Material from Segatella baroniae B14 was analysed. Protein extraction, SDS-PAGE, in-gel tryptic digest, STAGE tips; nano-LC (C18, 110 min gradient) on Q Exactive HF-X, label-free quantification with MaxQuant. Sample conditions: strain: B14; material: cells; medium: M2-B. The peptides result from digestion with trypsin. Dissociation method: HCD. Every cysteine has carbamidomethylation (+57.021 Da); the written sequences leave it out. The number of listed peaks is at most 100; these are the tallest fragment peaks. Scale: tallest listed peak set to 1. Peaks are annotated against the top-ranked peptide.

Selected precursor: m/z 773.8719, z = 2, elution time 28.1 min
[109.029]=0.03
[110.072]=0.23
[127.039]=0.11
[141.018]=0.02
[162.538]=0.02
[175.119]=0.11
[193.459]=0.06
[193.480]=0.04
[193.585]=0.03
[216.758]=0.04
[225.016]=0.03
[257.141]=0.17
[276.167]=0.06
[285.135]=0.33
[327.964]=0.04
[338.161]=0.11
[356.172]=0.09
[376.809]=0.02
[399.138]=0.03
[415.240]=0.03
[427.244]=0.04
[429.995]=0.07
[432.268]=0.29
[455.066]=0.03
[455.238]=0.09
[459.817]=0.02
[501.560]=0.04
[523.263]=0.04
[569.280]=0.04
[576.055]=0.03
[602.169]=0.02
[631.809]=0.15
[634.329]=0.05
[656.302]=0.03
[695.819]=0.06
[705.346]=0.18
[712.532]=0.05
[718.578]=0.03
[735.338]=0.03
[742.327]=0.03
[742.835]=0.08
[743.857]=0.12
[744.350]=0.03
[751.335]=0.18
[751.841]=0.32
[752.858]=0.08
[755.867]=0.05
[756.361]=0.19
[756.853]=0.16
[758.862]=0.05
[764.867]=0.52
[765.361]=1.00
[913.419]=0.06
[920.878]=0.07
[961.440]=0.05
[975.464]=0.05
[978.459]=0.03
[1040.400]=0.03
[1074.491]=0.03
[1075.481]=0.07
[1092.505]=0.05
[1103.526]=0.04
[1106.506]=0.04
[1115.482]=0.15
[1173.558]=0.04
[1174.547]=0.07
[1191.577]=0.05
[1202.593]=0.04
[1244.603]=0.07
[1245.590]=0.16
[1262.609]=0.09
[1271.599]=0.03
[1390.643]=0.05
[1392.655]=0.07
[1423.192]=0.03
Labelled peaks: imm(H) 110.072; y1 175.119; a2 257.141; y2 276.167; b2 285.135; b3-H2O 338.161; b3 356.172; y3-NH3 415.240; a4 427.244; y3 432.268; b4 455.238; b5 569.280; y11++ 631.809; y5 634.329; y12++ 705.346; p-H2O++ 764.867; p-NH3++ 765.361; b8 913.419; y8-NH3 961.440; y8 978.459; y9-H2O 1074.491; y9-NH3 1075.481; y9 1092.505; b10 1115.482; y10-H2O 1173.558; y10-NH3 1174.547; y10 1191.577; y11-H2O 1244.603; y11-NH3 1245.590; y11 1262.609; y12-NH3 1392.655
Interpretation: HFAVNSQESDRTR
P(correct): 99%
Other contenders: nothing close
Monoisotopic mass: 1545.7284 Da
Backbone bonds with an ion: 9 of 12
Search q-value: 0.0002
From protein: Exo-1,4-beta glucosidase (PBR_0352, D8DY03)
Taxon: Segatella baroniae
Residues whose order the peaks leave open: S6-E8, S9-D10